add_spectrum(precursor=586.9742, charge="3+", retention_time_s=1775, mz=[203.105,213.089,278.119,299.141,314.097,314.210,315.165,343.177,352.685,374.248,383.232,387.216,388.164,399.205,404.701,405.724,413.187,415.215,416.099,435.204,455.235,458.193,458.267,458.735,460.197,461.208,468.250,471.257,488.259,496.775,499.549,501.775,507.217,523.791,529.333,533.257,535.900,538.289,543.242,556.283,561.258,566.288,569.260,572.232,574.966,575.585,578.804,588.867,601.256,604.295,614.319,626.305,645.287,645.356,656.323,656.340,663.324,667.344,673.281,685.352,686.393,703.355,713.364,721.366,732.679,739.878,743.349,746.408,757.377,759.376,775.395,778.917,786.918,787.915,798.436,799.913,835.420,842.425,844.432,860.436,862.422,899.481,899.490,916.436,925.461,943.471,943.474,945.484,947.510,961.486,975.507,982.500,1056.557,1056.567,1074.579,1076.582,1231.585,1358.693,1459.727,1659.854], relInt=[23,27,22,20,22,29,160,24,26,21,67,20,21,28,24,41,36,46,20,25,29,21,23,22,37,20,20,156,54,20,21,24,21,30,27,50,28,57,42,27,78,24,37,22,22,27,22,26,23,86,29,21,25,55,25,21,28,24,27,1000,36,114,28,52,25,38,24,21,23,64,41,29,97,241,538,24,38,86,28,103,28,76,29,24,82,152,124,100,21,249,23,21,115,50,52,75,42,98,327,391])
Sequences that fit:
- TEIAGAAAIAELVDMAGR - 0.60
- another sequence or form - 0.40
Neutral mass: 1757.901 Da
Fragment annotation: a(2) at 203.105; b(2)-H2O at 213.089; b(4) at 415.215; b(7) at 614.319; b(8)-H2O at 667.344; b(8) at 685.352; b(9) at 798.436; y(9)-H2O at 943.471; y(9) at 961.486; y(10)-H2O at 1056.557; y(10) at 1074.579

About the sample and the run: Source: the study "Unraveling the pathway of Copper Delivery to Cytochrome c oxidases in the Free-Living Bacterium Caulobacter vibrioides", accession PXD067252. Species of origin: Caulobacter vibrioides NA1000. Sample conditions: strain: NA1000; material: whole cells. Digestion: trypsin. For these measurements the instrument was timsTOF Pro.